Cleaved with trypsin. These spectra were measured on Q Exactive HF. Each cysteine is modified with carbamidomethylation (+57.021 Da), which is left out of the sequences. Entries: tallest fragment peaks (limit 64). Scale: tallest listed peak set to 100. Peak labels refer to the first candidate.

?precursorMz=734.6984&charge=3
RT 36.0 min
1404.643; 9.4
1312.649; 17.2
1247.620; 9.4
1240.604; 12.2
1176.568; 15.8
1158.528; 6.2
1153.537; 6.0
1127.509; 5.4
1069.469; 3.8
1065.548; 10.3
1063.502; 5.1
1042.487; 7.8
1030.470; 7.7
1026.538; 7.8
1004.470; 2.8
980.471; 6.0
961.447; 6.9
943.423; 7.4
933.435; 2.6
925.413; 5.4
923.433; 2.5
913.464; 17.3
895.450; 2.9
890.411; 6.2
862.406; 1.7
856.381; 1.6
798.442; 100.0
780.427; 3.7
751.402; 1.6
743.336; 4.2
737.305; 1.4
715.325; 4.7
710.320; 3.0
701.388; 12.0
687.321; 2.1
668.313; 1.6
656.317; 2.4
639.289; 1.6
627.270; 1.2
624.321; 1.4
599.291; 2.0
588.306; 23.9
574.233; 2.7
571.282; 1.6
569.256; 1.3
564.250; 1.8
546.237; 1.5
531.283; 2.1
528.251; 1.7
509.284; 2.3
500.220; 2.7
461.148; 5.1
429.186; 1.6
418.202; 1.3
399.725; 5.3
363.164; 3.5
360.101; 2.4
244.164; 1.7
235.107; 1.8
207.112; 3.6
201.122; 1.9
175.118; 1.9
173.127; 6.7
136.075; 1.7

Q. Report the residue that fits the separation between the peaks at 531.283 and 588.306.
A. The step is 57.023; glycine (G) has residue mass 57.021 and matches it.

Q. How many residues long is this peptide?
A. Its length is 20 residues.

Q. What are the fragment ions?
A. y1 = 175.118; y3 = 418.202; y4 = 531.283; y5 = 588.306; y6 = 701.388; y7 = 798.442; y7^2+ = 399.725; y8 = 913.464; b2 = 235.107; b3 = 363.164; b7 = 743.336; b8 = 890.411; b9 = 961.447; b13 = 1404.643; y5-NH3 = 571.282; y7-H2O = 780.427; y8-H2O = 895.450; b10-H2O = 1030.470; b11-H2O = 1158.528; a2 = 207.112; int(SGHF) = 429.186; imm(Y) = 136.075

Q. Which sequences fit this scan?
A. AYQVSGHFASQLDPLGLQDR
Reliability: 0.99

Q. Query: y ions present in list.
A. y1, y3, y4, y5, y6, y7 and y8.

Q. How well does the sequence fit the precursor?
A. m/z (calc) = 734.7028; error = -6.0 ppm.

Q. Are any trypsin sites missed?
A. Missed cleavages: none.

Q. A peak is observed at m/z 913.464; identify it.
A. The annotation at m/z 913.464 is y8, which stands for the last 8 residues (DPLGLQDR), charge 1+.